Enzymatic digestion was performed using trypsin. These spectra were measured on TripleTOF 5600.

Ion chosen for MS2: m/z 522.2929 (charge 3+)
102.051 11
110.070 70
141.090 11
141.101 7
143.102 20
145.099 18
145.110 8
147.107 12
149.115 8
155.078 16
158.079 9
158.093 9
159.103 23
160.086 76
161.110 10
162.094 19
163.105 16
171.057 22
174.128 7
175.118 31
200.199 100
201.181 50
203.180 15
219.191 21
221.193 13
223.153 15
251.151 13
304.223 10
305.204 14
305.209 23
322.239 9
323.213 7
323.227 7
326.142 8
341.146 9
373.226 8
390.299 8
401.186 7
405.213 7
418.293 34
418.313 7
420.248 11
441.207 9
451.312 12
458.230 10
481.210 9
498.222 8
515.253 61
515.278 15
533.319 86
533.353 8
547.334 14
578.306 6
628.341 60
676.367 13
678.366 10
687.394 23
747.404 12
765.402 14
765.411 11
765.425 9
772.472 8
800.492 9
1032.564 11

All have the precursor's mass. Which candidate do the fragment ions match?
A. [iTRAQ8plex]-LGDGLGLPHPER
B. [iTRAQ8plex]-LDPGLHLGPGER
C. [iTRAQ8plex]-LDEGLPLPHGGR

B fits best.

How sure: secure
Peaks accounted for: 110.07 [immonium H] | 158.09 [y1-NH3] | 175.12 [y1] | 305.21 [cleaved tag] | 341.15 [int GPGE] | 390.30 [a1] | 418.29 [b1] | 441.21 [y4-NH3] | 458.23 [y4] | 498.22 [y5-NH3] | 515.25 [y5] | 533.32 [b2] | 628.34 [y6] | 687.39 [b4] | 747.40 [y7-H2O] | 765.40 [y7] | 800.49 [b5] | 1032.56 [y10]